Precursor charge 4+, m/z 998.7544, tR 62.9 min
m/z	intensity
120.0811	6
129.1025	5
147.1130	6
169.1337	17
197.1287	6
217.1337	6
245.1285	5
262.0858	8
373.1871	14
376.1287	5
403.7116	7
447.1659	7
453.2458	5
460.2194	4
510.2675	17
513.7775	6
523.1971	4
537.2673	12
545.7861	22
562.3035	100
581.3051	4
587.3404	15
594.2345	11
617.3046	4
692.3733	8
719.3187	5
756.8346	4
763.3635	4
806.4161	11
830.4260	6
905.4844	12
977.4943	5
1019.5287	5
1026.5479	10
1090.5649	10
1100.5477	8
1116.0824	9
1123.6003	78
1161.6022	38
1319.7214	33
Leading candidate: PLHSSGINVNAAPFQSM[Oxidation]QTVFNMNAPVPPVNEPETLK
Confidence: 0.50
Alternative assignments: PLHSSGINVNAAPFQSMQTVFNM[Oxidation]NAPVPPVNEPETLK (prob. 0.40)
The doubt is over which residue is modified.
Precursor neutral mass: 3990.988 Da
Peak labels for the first candidate: y1 at 147.1130; y5 at 587.3404; y7 at 830.4260; y9 at 1026.5479; y9++ at 513.7775; y10 at 1123.6003; y10++ at 562.3035; y12 at 1319.7214; b7 at 692.3733; b8 at 806.4161; b8++ at 403.7116; b9 at 905.4844; b9++ at 453.2458; b10 at 1019.5287; b10++ at 510.2675; b11 at 1090.5649; b11++ at 545.7861; b12 at 1161.6022; b12++ at 581.3051; y1-H2O at 129.1025; b11-NH3++ at 537.2673; int PV-CO at 169.1337; int PV at 197.1287; int PF-CO at 217.1337; int PF at 245.1285; int PFQ at 373.1871; int PFQS at 460.2194; imm. F at 120.0811

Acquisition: This sample is of Homo sapiens origin. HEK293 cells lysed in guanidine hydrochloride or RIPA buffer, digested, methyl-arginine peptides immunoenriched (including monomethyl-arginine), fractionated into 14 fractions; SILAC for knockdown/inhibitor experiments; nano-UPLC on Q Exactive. Conditions of this sample: strain: HEK293; material: cells; fraction: 07. Proteins were digested with trypsin. Precursors were fragmented using HCD.